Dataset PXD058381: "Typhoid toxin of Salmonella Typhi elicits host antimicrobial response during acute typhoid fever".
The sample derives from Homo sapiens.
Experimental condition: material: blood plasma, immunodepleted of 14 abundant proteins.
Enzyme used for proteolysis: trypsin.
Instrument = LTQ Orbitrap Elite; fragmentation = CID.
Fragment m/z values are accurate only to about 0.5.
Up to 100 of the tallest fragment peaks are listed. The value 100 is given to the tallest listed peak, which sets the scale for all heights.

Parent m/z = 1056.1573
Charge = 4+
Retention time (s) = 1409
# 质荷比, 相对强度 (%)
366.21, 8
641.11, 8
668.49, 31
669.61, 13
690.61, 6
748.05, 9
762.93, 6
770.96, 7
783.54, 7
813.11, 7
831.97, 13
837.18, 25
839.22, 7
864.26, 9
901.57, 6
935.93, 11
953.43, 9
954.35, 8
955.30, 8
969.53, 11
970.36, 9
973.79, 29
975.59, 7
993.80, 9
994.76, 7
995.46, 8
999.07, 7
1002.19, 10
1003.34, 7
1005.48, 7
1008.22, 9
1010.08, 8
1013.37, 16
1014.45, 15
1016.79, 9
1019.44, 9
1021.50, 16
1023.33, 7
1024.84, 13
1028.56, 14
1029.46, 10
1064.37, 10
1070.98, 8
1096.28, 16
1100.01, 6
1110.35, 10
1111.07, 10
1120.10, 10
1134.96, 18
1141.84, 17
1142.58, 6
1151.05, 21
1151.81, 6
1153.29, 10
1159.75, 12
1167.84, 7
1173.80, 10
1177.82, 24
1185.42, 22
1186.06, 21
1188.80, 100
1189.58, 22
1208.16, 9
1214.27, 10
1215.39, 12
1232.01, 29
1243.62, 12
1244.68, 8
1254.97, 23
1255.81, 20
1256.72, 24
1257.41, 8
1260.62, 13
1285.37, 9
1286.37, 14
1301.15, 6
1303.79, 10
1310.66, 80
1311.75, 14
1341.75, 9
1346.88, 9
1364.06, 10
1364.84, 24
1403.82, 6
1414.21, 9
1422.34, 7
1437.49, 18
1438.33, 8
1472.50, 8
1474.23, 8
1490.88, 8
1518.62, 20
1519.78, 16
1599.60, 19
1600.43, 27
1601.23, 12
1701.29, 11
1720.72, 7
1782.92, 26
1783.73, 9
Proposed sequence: TLDHDRC[+57.0215]DQHTDC[+57.0215]YSC[+57.0215]TANTNDC[+57.0215]HWC[+57.0215]NDHC[+57.0215]VPR selected as M+1 (fair)
Observed mass: 4220.600 Da (M+1 peak)
Matched peaks: 668.49 = y5 | 1185.42 = b28^3 | 1013.37 = b8 | 1028.56 = y16^2 | 669.61 = y5 iso1 | 1260.62 = b10-H2O | 1243.62 = y9 | 1364.06 = y21^2 | 748.05 = b12^2 | 993.80 = b24^3 | 1244.68 = y9 iso1 | 1472.50 = y23^2 | 995.46 = b8-H2O | 783.54 = y6 | 770.96 = y11^2 | 690.61 = b11^2